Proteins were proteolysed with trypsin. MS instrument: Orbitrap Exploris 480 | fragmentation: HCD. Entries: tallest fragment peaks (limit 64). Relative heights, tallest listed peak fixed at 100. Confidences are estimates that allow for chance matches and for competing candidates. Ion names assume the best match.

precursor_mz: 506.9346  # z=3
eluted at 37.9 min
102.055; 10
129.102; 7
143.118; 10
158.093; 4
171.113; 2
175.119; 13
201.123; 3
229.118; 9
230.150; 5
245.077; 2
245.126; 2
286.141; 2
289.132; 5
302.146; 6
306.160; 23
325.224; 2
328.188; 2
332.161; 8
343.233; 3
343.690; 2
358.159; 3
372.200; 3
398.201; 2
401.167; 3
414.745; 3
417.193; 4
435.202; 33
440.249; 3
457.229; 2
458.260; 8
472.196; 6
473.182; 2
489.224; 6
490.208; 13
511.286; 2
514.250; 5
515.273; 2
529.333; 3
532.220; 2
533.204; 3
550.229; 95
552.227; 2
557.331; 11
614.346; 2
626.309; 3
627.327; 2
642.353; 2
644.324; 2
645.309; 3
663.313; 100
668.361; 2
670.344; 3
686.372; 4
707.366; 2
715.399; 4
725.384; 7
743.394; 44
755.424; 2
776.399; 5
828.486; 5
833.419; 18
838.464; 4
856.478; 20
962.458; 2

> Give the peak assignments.
175.119: y(1)+ +R | 306.160: y(2)+ +M | 435.202: y(3)+ +E | 550.229: y(4)+ +D | 663.313: y(5)+ +L | 332.161: y(5)++ | 776.399: y(6)+ +I | 833.419: y(7)+ +G | 962.458: y(8)+ +E | 230.150: b(2)+ +TK | 343.233: b(3)+ +L | 458.260: b(4)+ +D | 557.331: b(5)+ +V | 686.372: b(6)+ +E | 343.690: b(6)++ | 743.394: b(7)+ +G | 372.200: b(7)++ | 856.478: b(8)+ +I | 158.093: y(1)-NH3+ | 289.132: y(2)-NH3+ | 417.193: y(3)-H2O+ | 532.220: y(4)-H2O+ | 533.204: y(4)-NH3+ | 645.309: y(5)-H2O+ | 325.224: b(3)-H2O+ | 440.249: b(4)-H2O+ | 668.361: b(6)-H2O+ | 725.384: b(7)-H2O+ | 838.464: b(8)-H2O+ | 529.333: a(5)+ | 715.399: a(7)+ | 828.486: a(8)+ | 143.118: int. GI-CO | 171.113: int. GI | 201.123: int. LD-CO | 229.118: int. LD | 245.077: int. DE | 286.141: int. VEG | 328.188: int. LDV | 358.159: int. LDE | 401.167: int. DVEG | 457.229: int. LDVE | 102.055: immonium E

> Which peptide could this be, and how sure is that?
TKLDVEGILDEMR
Match probability: 99%

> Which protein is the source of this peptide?
Small ribosomal subunit protein bS21 (rpsU, B2UNE2), residues 21 to 33.